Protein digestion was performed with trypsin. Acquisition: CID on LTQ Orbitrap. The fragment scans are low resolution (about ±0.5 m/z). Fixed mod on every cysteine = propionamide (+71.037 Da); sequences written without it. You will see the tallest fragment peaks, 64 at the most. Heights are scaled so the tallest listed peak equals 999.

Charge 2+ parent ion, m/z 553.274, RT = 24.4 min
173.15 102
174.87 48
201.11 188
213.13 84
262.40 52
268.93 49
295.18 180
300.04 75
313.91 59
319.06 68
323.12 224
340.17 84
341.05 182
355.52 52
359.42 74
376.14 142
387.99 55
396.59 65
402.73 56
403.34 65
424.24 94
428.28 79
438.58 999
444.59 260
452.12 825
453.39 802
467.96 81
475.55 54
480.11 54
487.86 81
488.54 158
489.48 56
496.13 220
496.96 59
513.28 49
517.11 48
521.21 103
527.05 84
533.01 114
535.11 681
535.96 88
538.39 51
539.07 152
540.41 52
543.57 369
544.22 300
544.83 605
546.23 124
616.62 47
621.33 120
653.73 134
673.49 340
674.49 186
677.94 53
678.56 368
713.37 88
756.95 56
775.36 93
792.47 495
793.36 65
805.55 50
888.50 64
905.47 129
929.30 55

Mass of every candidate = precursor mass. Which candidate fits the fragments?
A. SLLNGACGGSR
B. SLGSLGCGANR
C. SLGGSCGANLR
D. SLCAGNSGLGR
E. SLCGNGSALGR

Candidate A. b and y ion matches: 13 for A, 5 for B, 7 for C, 6 for D and 6 for E.

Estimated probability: 99%
What each peak is: y9++ 453.39; y8 792.47; y7 678.56; prec-H2O++ 544.22; b2 201.11; y4 376.14; y9 905.47; y6 621.33; a2 173.15; y8-NH3 775.36; b7-NH3 713.37; b4 428.28; y3 319.06; y8 isotope 793.36; y9-NH3 888.50; b6-H2O 538.39